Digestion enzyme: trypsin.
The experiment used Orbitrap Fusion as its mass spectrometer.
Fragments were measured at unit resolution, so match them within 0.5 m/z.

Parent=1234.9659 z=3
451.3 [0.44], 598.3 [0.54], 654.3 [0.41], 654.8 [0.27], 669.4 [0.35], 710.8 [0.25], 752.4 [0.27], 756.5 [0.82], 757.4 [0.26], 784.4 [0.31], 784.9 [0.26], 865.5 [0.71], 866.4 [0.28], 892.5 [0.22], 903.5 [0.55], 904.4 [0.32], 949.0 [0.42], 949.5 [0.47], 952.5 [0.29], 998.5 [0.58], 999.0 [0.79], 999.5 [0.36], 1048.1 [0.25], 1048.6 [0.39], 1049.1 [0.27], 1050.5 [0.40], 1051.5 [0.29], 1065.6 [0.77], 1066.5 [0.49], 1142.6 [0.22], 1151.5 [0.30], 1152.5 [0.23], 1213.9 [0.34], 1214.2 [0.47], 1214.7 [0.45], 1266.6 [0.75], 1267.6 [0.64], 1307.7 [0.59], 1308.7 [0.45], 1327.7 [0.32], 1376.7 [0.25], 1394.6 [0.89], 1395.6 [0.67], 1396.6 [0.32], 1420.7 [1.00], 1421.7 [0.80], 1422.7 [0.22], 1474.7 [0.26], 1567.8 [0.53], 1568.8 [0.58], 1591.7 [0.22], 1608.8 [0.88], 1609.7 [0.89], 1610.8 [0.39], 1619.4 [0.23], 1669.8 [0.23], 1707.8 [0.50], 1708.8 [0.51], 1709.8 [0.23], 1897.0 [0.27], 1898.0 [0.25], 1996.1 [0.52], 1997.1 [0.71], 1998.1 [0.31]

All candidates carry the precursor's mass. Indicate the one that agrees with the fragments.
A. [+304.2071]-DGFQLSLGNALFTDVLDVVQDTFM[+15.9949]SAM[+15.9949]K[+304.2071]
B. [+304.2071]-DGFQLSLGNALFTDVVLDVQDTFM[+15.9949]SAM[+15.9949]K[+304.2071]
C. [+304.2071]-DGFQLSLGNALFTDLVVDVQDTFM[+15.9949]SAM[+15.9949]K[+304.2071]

C fits best. Series b and y, matched ions: 19 for A, 18 for B and 21 for C.

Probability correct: 99%
Peaks accounted for:
ion	m/z
y(1)	451.3
y(2)	598.3
b(10)++	654.8
y(3)	669.4
b(11)++	710.8
b(4)	752.4
y(4)	756.5
y(4) M+1	757.4
b(12)++	784.9
b(5)	865.5
b(5) M+1	866.4
b(14)++	892.5
y(5)	903.5
y(5) M+1	904.4
b(15)++	949.0
b(6)	952.5
b(16)++	998.5
b(17)++	1048.1
y(6)	1050.5
y(6) M+1	1051.5
b(7)	1065.6
b(7) M+1	1066.5
y(7)	1151.5
y(7) M+1	1152.5
y(8)	1266.6
y(8) M+1	1267.6
b(10)	1307.7
b(10) M+1	1308.7
b(22)++	1327.7
y(9)-H2O or y(22)++	1376.7
y(9)	1394.6
y(9) M+1	1395.6
b(11)	1420.7
b(11) M+1	1421.7
b(24)++	1474.7
b(12)	1567.8
b(12) M+1	1568.8
y(11)-NH3	1591.7
y(11)	1608.8
y(11) M+1	1609.7
y(12)	1707.8
y(12) M+1	1708.8
b(15)	1897.0
b(15) M+1	1898.0
b(16)	1996.1
b(16) M+1	1997.1